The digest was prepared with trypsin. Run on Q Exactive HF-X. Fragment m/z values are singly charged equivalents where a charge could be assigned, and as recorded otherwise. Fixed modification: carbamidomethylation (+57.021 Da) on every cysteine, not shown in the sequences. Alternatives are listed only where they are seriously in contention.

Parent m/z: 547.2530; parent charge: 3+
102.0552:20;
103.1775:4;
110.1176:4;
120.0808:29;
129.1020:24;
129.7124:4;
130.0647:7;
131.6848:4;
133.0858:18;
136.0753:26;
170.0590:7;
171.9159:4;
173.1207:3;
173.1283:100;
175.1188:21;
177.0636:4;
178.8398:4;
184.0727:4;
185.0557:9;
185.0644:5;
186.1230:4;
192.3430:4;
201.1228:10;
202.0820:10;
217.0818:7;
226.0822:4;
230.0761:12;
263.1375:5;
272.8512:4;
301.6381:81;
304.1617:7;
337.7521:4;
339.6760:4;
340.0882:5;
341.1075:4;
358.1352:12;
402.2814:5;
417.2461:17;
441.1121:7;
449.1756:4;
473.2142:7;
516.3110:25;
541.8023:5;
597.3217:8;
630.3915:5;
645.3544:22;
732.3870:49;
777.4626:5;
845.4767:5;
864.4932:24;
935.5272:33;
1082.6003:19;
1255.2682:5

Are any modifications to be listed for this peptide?
Nope.

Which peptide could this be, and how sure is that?
NSGYEDELSEVLER
Chance of being right: 99%
Also possible: none close

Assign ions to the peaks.
175.1188 [y1+], 304.1617 [y2+], 417.2461 [y3+], 516.3110 [y4+], 645.3544 [y5+], 732.3870 [y6+], 845.4767 [y7+], 202.0820 [b2+], 184.0727 [b2-H2O+], 185.0557 [b2-NH3+], 102.0552 [Imm-E], 136.0753 [Imm-Y]

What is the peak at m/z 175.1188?
The peak at m/z 175.1188 is y1+: the last residue (R), charge 1+.

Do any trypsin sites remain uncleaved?
Zero.

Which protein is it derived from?
Chromogranin-A (Q566G8), residues 128 to 141; the same sequence is also encoded elsewhere (other genes: 2).